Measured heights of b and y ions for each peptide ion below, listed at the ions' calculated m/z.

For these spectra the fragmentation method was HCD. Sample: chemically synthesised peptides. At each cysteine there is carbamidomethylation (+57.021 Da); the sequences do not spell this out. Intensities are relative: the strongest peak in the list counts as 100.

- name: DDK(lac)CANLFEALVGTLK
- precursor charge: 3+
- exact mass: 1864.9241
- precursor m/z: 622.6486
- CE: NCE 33
# mass;I(rel);Annotation
147.113;16;y1
231.061;5;b2
260.197;15;y2
361.245;13;y3
418.266;60;y4
431.177;45;b3
517.334;65;y5
630.419;41;y6
701.456;85;y7
830.498;100;y8
977.567;40;y9
1090.651;6;y10

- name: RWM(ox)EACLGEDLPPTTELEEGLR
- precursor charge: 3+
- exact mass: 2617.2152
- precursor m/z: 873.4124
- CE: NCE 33
# mass;I(rel);Annotation
175.119;15;y1
288.203;2;y2
345.224;8;y3
474.267;7;y4
490.223;3;b3
572.796;14;y10(2+)
603.310;3;y5
619.266;4;b4
621.322;100;y11(2+)
690.303;8;b5
716.394;4;y6
845.436;6;y7
946.484;7;y8
1020.439;11;b8
1047.532;15;y9
1144.584;37;y10
1241.637;72;y11

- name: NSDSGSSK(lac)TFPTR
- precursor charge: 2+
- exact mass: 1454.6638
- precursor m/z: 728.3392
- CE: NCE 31
# mass;I(rel);Annotation
175.119;81;y1
202.082;52;b2
276.167;8;y2
317.109;19;b3
373.219;100;y3
404.141;13;b4
454.745;5;y7(2+)
461.163;1;b5
498.261;21;y8(2+)
520.288;29;y4
548.195;7;b6
570.288;18;y10(2+)
621.336;61;y5
641.283;13;b12(2+)
821.452;19;y6
908.484;54;y7
995.516;33;y8
1052.537;38;y9
1083.459;4;b10
1139.569;45;y10
1180.512;3;b11
1254.596;45;y11

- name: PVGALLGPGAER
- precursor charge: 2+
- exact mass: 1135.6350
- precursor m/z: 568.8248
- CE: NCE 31
# mass;I(rel);Annotation
175.119;45;y1
197.128;44;b2
254.150;29;b3
293.651;1;y6(2+)
304.162;4;y2
325.187;46;b4
350.193;1;y7(2+)
375.199;4;y3
432.220;9;y4
438.271;32;b5
520.298;1;y11(2+)
529.273;21;y5
551.355;24;b6
586.294;73;y6
608.377;1;b7
699.378;61;y7
812.462;24;y8
883.500;10;y9
940.521;100;y10
962.531;1;b11
1039.589;17;y11

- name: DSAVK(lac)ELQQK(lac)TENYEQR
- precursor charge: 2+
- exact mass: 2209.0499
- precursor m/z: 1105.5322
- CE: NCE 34
# mass;I(rel);Annotation
175.119;63;y1
274.103;23;b3
303.178;54;y2
373.172;16;b4
432.220;35;y3
573.288;12;b5
595.283;25;y4
702.330;30;b6
709.326;38;y5
838.369;23;y6
939.417;100;y7
1139.533;86;y8
1267.591;70;y9
1395.650;58;y10
1508.734;66;y11
1637.777;69;y12
1837.893;23;y13

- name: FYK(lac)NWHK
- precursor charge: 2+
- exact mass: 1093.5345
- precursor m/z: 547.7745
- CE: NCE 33
# mass;I(rel);Annotation
147.113;29;y1
284.172;35;y2
311.139;9;b2
392.709;11;y5(2+)
470.251;16;y3
474.240;33;y6(2+)
511.255;12;b3
584.294;32;y4
625.298;4;b4
784.410;100;y5
811.377;3;b5
947.473;41;y6